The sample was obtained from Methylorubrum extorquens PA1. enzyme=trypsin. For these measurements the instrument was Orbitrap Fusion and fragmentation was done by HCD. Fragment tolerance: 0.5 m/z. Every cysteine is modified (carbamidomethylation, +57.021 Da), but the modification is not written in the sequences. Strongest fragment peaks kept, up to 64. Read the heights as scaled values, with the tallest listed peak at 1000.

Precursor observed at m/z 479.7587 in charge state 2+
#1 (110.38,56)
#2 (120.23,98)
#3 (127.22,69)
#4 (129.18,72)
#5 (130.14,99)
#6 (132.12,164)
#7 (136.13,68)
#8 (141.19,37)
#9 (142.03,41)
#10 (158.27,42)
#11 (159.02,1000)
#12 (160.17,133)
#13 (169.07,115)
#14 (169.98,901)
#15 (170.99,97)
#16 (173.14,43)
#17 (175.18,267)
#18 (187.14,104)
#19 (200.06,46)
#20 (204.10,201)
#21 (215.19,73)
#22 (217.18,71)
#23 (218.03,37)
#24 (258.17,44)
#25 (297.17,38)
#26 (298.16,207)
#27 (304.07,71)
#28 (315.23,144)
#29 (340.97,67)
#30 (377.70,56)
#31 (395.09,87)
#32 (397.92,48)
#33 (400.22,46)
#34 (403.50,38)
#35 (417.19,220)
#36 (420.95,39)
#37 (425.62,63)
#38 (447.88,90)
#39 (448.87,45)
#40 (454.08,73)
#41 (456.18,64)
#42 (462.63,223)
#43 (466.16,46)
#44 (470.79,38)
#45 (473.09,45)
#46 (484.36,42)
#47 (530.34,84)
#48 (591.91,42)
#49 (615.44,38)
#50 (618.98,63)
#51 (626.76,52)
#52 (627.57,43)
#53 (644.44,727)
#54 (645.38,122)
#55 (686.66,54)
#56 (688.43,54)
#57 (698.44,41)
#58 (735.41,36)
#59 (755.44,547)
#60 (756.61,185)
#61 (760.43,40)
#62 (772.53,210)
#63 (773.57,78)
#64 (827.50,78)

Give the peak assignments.
mz,ion
175.18,y1
297.17,b2-H2O
298.16,b2-NH3
315.23,b2
417.19,y3
530.34,y4
644.44,y5
645.38,y5 M+1
755.44,y6-NH3
756.61,y6-NH3 M+1
772.53,y6
773.57,y6 M+1

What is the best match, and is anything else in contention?
1. WQNILER, probability 0.99

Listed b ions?
b2.